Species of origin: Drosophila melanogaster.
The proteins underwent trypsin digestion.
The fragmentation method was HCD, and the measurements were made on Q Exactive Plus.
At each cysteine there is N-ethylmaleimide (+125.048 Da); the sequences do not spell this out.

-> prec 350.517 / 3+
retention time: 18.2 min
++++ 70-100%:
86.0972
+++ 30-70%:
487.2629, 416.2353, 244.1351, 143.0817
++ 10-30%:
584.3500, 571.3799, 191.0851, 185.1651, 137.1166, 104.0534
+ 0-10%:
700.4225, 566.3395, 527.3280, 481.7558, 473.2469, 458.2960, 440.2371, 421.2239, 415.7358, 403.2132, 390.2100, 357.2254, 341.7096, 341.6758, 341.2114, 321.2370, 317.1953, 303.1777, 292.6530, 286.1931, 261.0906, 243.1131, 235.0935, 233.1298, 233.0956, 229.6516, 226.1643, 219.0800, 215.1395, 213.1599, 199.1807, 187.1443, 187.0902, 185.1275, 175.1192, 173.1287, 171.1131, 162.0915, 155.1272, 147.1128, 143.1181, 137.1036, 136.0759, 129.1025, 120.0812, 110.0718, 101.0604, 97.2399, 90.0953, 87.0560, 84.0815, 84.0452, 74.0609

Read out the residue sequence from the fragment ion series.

Given a precursor m/z of 350.517 and a charge of 3+, the neutral mass equals 1048.529 Da.

y ladder, read from the C-terminal end, beginning with water plus a proton (19.018):
y1 185.1275: +166.1097 = R(+10.01)
y2 321.2370: +136.1095 = K(+8.01)
y3 458.2960: +137.0590 = H
y4 571.3799: +113.0839 = L/I
y5 700.4225: +129.0426 = E
MH+ exceeds the last y ion by 349.11, corresponding to an unread stretch

The steps fix [gap 349.11]ELHK(+8.01)R(+10.01), where a mass stands for residues that they leave open. L is written for L/I.

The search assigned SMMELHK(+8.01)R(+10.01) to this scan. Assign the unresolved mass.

SMM weighs 349.113, for the gap of 349.11.
The peptide's calculated mass is 1048.528 Da.

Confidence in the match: secure, 99%
Fragment annotation:
185.1275 y1
321.2370 y2
458.2960 y3
229.6516 y3²⁺
571.3799 y4
286.1931 y4²⁺
700.4225 y5
416.2353 y6²⁺
481.7558 y7²⁺
219.0800 b2
341.7096 y5-H2O²⁺
473.2469 y7-NH3²⁺
191.0851 a2
233.0956 int. ME-CO
261.0906 int. ME
84.0452 E-H2O immonium
86.0972 L/I immonium
104.0534 M immonium
110.0718 H immonium